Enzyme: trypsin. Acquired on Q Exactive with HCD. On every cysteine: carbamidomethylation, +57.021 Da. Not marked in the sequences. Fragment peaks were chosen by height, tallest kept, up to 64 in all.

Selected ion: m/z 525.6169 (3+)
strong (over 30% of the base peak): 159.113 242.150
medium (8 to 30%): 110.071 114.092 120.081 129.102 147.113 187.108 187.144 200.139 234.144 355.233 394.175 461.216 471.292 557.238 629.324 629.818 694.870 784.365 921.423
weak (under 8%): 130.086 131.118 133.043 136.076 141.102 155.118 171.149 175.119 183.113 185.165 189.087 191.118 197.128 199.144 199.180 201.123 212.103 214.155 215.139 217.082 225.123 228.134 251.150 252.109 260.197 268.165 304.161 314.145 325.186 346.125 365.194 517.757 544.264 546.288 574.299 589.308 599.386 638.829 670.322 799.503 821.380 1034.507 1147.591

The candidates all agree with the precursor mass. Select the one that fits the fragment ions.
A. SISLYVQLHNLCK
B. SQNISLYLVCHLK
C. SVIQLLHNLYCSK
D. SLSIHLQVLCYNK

C
b and y ions matched in the spectrum: 2 for A, 2 for B, 14 for C and 2 for D.

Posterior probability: 0.99
Fragment ions: a2 at 159.113; int(IQ) at 242.150; b2 at 187.108; int(NL-CO) at 200.139; y1-H2O at 129.102; y7 at 921.423; y6 at 784.365; y10-NH3++ at 629.818; int(IQL) at 355.233; y7++ at 461.216; y1 at 147.113; y3 at 394.175; immonium H at 110.071; y10-H2O++ at 629.324; y11++ at 694.870; y2 at 234.144; y4 at 557.238; y1-NH3 at 130.086; immonium Y at 136.076; int(IQ-CO) at 214.155; y8 at 1034.507; y5 at 670.322; y9 at 1147.591; immonium C(cam) at 133.043; int(NL) at 228.134; y9++ at 574.299; y8++ at 517.757; int(LH) at 251.150; int(HN) at 252.109; int(LHN) at 365.194